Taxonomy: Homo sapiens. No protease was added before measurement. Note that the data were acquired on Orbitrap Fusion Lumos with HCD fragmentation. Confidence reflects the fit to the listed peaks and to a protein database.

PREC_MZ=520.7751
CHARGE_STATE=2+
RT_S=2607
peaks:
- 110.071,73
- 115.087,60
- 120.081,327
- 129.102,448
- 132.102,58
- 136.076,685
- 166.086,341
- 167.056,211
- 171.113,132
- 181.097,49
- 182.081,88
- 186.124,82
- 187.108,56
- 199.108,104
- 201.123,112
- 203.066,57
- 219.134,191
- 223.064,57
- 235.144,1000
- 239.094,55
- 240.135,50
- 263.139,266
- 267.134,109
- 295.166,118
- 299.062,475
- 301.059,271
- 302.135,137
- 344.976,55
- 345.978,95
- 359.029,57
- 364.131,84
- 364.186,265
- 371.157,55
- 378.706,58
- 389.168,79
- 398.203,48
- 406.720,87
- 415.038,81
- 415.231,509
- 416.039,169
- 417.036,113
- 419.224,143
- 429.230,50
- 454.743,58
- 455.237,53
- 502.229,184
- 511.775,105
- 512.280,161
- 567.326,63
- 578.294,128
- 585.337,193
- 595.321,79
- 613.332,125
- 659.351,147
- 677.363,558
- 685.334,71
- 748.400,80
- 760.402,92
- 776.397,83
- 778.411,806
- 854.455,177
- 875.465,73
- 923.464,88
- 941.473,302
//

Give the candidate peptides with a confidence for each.
VYTKANPTF [99%]

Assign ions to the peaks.
235.144: a2
778.411: y7
136.076: imm Y
677.363: b6
415.231: internal TKAN
166.086: y1
120.081: imm F
941.473: y8
263.139: b2
364.186: b3
659.351: b6-H2O
171.113: internal PT-CO
267.134: y2
511.775: parent-H2O^2+
199.108: internal PT
760.402: y7-H2O
923.464: y8-H2O
875.465: b8
378.706: b7-H2O^2+
429.230: b8-H2O^2+
181.097: internal PT-H2O

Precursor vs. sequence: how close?
The m/z calculates to 520.7742, so the error is +1.7 ppm.

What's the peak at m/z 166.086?
m/z 166.086 = y1; the last residue (F), charge 1+.